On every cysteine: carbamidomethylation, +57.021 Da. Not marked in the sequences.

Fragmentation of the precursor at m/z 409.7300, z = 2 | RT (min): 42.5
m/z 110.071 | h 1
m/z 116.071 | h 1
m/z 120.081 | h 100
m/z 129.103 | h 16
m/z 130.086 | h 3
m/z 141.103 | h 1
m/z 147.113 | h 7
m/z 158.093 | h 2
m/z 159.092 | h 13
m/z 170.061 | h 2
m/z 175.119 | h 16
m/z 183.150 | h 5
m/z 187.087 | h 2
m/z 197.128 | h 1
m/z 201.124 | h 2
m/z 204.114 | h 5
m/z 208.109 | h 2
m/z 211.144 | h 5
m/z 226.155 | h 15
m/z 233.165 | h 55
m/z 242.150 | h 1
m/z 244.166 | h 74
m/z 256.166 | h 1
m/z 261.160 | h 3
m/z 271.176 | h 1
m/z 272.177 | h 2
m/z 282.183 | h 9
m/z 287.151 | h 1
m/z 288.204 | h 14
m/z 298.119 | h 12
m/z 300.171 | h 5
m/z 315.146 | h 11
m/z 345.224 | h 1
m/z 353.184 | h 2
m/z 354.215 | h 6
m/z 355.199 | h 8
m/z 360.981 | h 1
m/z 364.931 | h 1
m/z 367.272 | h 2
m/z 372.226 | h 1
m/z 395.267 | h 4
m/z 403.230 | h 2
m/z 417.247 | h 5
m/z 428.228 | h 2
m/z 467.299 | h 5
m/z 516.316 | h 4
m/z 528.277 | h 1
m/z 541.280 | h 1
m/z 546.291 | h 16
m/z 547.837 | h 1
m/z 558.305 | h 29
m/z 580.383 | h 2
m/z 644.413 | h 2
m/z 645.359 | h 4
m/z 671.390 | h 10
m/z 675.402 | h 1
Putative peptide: FLWQPK, probability 99%
Modifications: none
Formula: C42H59N9O8
Intensity explained: 72%
Source protein: HLA class II histocompatibility antigen, DRB1 beta chain (HLA-DRB1, P01911)
Position in protein: 36-41
Taxon: Homo sapiens
Measured neutral mass: 817.445 Da
Marked peaks:
* 147.113 = y1
* 244.166 = y2
* 372.226 = y3
* 558.305 = y4
* 671.390 = y5
* 261.160 = b2
* 129.103 = y1-H2O
* 130.086 = y1-NH3
* 226.155 = y2-H2O
* 354.215 = y3-H2O
* 355.199 = y3-NH3
* 541.280 = y4-NH3
* 233.165 = a2
* 272.177 = internal-LW-CO
* 287.151 = internal-WQ-CO
* 300.171 = internal-LW
* 315.146 = internal-WQ
* 428.228 = internal-LWQ
* 120.081 = imm. F
* 159.092 = imm. W

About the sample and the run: The sample comes from Homo sapiens. The sample was digested using trypsin. Fragmentation used: HCD.